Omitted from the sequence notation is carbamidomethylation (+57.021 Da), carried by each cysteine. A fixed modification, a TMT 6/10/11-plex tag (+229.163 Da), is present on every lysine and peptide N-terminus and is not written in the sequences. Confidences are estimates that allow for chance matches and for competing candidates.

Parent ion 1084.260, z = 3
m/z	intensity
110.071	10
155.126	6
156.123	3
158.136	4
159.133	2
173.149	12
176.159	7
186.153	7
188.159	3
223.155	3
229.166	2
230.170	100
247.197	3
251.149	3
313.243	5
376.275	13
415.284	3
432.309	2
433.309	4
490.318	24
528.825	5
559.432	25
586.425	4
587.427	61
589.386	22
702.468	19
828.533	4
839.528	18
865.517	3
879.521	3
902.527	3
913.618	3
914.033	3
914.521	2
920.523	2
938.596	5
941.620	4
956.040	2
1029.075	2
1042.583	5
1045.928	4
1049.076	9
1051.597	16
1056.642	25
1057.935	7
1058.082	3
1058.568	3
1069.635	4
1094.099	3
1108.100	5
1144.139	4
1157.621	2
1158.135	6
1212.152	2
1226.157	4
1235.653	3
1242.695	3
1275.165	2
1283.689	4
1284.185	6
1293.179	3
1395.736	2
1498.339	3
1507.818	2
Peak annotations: 110.071 imm. H, 223.155 internal HL-CO, 230.170 whole tag, 251.149 internal HL, 376.275 y1, 490.318 y2, 559.432 a1, 587.427 b1, 589.386 y3, 702.468 y4, 839.528 y5, 914.033 b12-H3PO4++, 920.523 y12-H2O++, 938.596 y6, 956.040 y13-H2O++, 1042.583 b14-H3PO4++, 1049.076 y15-H2O++, 1051.597 precursor-H3PO4+++, 1058.082 y15++, 1069.635 y7, 1108.100 b15-H3PO4++, 1226.157 b17-H3PO4++, 1283.689 y20-H3PO4++, 1284.185 y20-H3PO4++ 13C
Call: KPS(ph)GLN(deam)GEASKSQEMVHLVNK, probability 0.80 or KPSGLNGEASKS(ph)QEMVHLVNK at M+1, probability 0.05
From protein: CD44 antigen (CD44, P16070) | Protein positions: 695-715

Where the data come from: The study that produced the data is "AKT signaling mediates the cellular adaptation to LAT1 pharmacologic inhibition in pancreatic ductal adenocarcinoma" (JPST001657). The sample was sourced from Homo sapiens. For digestion, trypsin was used. The mass spectrometer was Q Exactive.